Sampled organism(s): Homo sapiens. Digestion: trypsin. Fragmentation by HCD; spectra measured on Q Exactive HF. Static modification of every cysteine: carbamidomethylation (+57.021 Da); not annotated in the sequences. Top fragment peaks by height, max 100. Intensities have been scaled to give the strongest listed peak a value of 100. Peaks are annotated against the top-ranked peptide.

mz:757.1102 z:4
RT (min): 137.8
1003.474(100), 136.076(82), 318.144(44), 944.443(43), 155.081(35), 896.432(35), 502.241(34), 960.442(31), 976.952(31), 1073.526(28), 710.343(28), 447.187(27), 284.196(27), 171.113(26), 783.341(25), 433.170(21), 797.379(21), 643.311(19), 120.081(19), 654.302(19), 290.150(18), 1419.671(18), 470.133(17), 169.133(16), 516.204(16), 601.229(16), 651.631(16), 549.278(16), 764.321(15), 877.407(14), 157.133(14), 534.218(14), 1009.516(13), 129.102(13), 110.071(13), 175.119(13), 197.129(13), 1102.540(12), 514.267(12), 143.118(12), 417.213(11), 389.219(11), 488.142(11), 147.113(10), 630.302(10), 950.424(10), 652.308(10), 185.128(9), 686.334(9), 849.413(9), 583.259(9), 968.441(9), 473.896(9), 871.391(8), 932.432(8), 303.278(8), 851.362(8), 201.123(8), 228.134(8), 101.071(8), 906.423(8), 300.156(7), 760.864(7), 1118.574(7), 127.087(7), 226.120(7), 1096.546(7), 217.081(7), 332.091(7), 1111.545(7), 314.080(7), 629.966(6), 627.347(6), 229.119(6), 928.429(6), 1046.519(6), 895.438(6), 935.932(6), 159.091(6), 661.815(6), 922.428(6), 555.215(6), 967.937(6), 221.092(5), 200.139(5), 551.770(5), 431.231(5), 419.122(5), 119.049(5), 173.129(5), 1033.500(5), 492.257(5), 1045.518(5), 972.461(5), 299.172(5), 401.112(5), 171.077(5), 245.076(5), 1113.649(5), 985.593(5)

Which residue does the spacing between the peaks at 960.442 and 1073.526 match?
Peak-to-peak difference 113.084; matches leucine or isoleucine (L/I), residue mass 113.084.

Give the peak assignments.
m/z 175.119: y_1
m/z 492.257: y_4
m/z 549.278: y_5
m/z 686.334: y_6
m/z 849.413: y_7
m/z 906.423: y_8
m/z 1003.474: y_9
m/z 502.241: y_9++
m/z 1102.540: y_10
m/z 551.770: y_10++
m/z 661.815: y_12++
m/z 1419.671: y_13
m/z 710.343: y_13++
m/z 473.896: y_13+++
m/z 760.864: y_14++
m/z 928.429: y_17++
m/z 976.952: y_18++
m/z 651.631: y_18+++
m/z 1033.500: y_19++
m/z 197.129: b_2
m/z 514.267: b_5
m/z 643.311: b_6
m/z 797.379: b_8
m/z 960.442: b_9
m/z 1073.526: b_10
m/z 967.937: y_18-H2O++
m/z 968.441: y_18-NH3++
m/z 169.133: a_2
m/z 127.087: internal PG-CO
m/z 155.081: internal PG
m/z 217.081: internal DT
m/z 221.092: internal GY
m/z 318.144: internal PGY
m/z 417.213: internal VPGY
m/z 431.231: internal PGYI
m/z 433.170: internal PGYD
m/z 447.187: internal PGYE
m/z 534.218: internal PGYDT
m/z 110.071: imm(H)
m/z 136.076: imm(Y)

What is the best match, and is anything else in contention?
  PVPGYEPGYIPGYDTPGYVPGYHGPGYR, probability 0.99